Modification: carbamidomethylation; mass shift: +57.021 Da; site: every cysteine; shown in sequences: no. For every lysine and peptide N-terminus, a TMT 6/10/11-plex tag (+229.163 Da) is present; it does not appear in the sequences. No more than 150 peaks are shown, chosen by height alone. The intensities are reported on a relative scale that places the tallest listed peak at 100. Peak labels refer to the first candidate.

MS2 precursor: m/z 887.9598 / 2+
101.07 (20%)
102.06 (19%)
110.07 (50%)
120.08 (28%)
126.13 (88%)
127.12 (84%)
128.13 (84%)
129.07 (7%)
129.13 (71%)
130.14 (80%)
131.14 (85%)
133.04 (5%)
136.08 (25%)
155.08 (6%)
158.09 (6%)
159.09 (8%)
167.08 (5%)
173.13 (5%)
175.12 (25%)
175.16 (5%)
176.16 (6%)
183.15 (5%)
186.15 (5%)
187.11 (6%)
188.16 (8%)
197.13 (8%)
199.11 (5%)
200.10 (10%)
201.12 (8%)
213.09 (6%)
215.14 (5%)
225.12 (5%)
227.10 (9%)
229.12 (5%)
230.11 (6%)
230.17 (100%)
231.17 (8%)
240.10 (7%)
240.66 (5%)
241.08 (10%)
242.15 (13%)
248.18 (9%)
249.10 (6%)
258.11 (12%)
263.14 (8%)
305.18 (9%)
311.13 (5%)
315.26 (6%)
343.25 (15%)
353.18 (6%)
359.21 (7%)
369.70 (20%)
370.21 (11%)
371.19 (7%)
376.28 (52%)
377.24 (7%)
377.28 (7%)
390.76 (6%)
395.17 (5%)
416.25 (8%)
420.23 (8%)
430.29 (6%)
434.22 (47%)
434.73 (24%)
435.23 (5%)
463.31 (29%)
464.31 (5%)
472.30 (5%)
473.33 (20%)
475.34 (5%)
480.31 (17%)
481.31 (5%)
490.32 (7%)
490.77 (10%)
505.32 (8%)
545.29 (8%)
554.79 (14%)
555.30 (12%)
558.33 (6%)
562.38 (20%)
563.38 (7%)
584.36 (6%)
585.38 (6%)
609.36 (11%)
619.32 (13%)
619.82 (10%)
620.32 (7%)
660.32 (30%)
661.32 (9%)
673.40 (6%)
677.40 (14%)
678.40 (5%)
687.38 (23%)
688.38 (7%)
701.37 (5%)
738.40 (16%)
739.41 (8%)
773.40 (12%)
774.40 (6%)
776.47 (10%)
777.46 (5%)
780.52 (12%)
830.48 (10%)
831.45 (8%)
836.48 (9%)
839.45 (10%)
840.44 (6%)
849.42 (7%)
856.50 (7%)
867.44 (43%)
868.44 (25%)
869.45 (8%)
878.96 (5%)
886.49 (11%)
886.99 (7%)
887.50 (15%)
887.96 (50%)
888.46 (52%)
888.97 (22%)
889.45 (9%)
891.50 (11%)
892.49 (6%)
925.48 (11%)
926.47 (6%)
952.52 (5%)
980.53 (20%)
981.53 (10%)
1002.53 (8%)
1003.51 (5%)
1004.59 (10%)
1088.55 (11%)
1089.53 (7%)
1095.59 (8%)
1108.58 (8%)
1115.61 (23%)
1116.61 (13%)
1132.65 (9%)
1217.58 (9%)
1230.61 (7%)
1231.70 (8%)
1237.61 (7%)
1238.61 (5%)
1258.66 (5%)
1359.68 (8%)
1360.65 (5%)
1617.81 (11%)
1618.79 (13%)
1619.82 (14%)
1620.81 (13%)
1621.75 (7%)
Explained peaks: imm(E) at 102.06 | reporter ion at 126.13 | reporter ion at 127.12 | reporter ion at 128.13 | reporter ion at 129.13 | reporter ion at 130.14 | reporter ion at 131.14 | y1-NH3 at 158.09 | imm(W) at 159.09 | y1 at 175.12 | tag ion at 230.17 | tag ion 13C at 231.17 | b1 at 416.25 | b2 at 545.29 | y5 at 558.33 | b3 at 660.32 | b3 13C at 661.32 | y6 at 687.38 | y6 13C at 688.38 | b4 at 773.40 | b4 13C at 774.40 | p-H2O²⁺ at 878.96 | p²⁺ at 887.96 | p²⁺ 13C at 888.46 | p²⁺ 13C2 at 888.97 | y9 at 1002.53 | b7 at 1088.55 | y10 at 1115.61 | y10 13C at 1116.61 | b8 at 1217.58 | y11 at 1230.61 | y12 at 1359.68
Interpretation: WEDILSDEVNVAR (90%)
Formula: C75[13C]4H124N19[15N]O26; Mass error: -2.8 ppm; Matched intensity: 44%; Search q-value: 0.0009; Species: Homo sapiens; Order not shown by the fragments: L5-D7, V9-A12

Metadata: The sample material stems from Homo sapiens. Synovial tissue lysed in SDT buffer (SDS, Tris, DTT), trypsin digestion, TMT labelling, high pH reversed-phase fractionation into fractions, LC-MS/MS on Q Exactive. Recorded for this sample: run type: fraction series; material: synovial tissue; mixed groups: rheumatoid arthritis pools and osteoarthritis pools; extract: high pH reversed-phase peptide fraction. Protease used: trypsin. MS2 spectra: HCD, acquired on Q Exactive.